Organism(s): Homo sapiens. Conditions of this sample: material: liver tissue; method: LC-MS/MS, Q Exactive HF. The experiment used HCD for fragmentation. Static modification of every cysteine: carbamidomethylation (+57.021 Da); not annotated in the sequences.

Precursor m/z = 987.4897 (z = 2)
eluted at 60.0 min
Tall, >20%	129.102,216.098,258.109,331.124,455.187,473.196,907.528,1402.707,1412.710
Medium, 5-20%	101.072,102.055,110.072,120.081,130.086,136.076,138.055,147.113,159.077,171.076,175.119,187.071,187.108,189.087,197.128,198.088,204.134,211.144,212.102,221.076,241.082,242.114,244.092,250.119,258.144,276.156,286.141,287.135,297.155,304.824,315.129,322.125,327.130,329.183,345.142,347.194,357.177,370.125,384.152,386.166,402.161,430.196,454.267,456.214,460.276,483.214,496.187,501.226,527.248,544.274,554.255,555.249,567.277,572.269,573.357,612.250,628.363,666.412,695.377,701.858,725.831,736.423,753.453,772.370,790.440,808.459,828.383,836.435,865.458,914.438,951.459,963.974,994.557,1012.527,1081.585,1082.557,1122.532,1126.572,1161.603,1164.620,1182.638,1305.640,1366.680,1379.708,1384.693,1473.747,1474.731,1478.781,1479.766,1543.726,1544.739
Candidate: VSQDAAPGSPLDKLVSSTSD
ID confidence: 99%
Formula: C82H136N22O34
Calculated monoisotopic mass: 1972.9589 Da
Source protein: Hydroxymethylglutaryl-CoA synthase, mitochondrial (HMGCS2, P54868)
Taxon: Homo sapiens
Peaks accounted for: 101.072 Imm-Q; 187.108 b2; 221.076 y2; 242.114 int(PGS); 258.109 int(DAA); 297.155 b3-18; 315.129 int(QDA); 322.125 y3; 331.124 int(SQD); 386.166 int(QDAA); 402.161 int(SQDA); 430.196 b4; 454.267 int(PLDK); 483.214 b5-18; 496.187 y5; 501.226 b5; 544.274 a6; 554.255 b6-18; 555.249 b6-17; 567.277 int(PGSPLD); 572.269 b6; 701.858 y14^2; 836.435 y8; 951.459 y9; 1161.603 y11; 1305.640 y13; 1379.708 b14; 1384.693 y14-18; 1402.707 y14; 1473.747 y15; 1478.781 b15